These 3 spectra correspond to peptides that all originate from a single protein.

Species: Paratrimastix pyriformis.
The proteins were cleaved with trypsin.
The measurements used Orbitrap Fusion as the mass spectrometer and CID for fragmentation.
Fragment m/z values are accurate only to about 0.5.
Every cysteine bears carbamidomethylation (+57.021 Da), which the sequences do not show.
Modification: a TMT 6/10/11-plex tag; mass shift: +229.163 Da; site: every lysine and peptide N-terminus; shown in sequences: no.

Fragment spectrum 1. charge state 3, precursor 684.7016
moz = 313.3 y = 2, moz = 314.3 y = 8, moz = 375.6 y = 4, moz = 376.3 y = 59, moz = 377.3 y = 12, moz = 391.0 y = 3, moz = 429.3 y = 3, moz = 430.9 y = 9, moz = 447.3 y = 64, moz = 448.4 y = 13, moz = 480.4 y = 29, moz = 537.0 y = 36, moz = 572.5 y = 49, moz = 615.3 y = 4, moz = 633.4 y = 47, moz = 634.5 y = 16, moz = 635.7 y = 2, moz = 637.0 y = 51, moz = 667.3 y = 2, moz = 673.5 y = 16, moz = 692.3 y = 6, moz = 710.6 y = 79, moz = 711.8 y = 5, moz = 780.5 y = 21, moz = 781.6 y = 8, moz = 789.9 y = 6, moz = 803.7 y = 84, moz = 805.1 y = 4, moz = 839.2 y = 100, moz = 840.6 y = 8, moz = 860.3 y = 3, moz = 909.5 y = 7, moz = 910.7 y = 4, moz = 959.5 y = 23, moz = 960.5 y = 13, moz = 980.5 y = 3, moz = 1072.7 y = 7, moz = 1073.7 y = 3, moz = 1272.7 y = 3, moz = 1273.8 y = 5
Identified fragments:
y1	376.3
y1 isotope	377.3
y2-H2O	429.3
b6++	430.9
y2	447.3
y2 isotope	448.4
b7++	480.4
b8++	537.0
b9++	572.5
y3-H2O	615.3
y3	633.4
y3 isotope	634.5
b10++	637.0
b4	692.3
b11++	710.6
y4	780.5
y4 isotope	781.6
b12++	803.7
b13++	839.2
b6	860.3
y5	909.5
y5 isotope	910.7
b7	959.5
b7 isotope	960.5
y6	980.5
b8	1072.7
b8 isotope	1073.7
b10	1272.7
Sequences that fit:
  EADM(ox)PAVLAEFWAK (confident)

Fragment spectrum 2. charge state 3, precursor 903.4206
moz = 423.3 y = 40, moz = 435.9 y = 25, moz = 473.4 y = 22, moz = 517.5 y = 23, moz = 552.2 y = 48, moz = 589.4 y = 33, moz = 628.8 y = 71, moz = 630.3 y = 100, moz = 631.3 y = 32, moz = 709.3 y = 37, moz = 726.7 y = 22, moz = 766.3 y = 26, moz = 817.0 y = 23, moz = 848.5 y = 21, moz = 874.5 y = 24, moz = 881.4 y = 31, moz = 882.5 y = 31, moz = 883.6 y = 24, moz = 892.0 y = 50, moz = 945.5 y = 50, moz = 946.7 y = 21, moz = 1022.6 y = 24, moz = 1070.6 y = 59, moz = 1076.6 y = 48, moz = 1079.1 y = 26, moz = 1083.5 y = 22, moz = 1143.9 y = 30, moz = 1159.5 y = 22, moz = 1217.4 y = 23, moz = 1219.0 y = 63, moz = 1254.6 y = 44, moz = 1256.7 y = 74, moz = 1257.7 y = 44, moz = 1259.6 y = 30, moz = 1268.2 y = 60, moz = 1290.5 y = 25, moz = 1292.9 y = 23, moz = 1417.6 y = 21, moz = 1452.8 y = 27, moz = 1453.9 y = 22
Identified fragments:
y3	423.3
b7++	473.4
y4	552.2
y10++	628.8
b4	630.3
b4 isotope	631.3
b11++	726.7
y6 or y12++	766.3
y13++	817.0
b6	874.5
y7	881.4
b7	945.5
b7 isotope	946.7
b16++	1022.6
b8	1076.6
b17++	1079.1
b18++	1143.9
y9	1159.5
b19++	1217.4
y10	1256.7
y10 isotope	1257.7
b10	1292.9
b11	1452.8
b11 isotope	1453.9
Sequences that fit:
  GTEIPFAMTDCPDYDTLEFTR (confident)

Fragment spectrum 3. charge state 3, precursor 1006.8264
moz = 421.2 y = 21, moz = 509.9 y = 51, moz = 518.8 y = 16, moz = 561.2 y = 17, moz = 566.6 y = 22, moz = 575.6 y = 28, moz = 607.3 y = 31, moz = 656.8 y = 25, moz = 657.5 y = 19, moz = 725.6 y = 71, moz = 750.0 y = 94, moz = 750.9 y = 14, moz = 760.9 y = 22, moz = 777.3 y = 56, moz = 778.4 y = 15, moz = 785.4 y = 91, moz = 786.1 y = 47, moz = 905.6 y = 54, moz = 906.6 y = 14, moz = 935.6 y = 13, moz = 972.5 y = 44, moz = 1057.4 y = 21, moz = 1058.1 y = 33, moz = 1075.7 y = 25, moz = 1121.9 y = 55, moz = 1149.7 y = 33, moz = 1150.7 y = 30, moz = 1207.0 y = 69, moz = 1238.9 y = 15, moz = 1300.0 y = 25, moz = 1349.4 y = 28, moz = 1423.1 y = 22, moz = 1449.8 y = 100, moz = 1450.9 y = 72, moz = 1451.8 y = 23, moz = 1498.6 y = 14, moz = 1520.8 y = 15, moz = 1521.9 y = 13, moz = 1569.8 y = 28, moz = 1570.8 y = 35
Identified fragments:
y3	421.2
b7++	518.8
b8++	575.6
y4	607.3
b9++	656.8
y12++	725.6
b11++	750.0
y13++	760.9
b12++	785.4
y7	905.6
y7 isotope	906.6
b6 or y16++	935.6
b15++	972.5
b17++	1057.4
y9	1075.7
b18++	1121.9
b8	1149.7
b8 isotope	1150.7
b20++	1207.0
y10	1238.9
b21++	1300.0
b22++	1349.4
b23++	1423.1
y12	1449.8
y12 isotope	1450.9
y13	1520.8
y13 isotope	1521.9
b12	1569.8
Sequences that fit:
  HGFGCM(ox)TIYGEAPNYAVQGLWVFR (confident)

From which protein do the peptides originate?
DNA helicase (PAPYR_5678, A0ABQ8ULA4).

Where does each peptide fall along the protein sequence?
EADMPAVLAEFWAK (1189-1202), HGFGCMTIYGEAPNYAVQGLWVFR (1247-1270), GTEIPFAMTDCPDYDTLEFTR (1271-1291).

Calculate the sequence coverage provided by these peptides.
59 of 1495 residues (4%).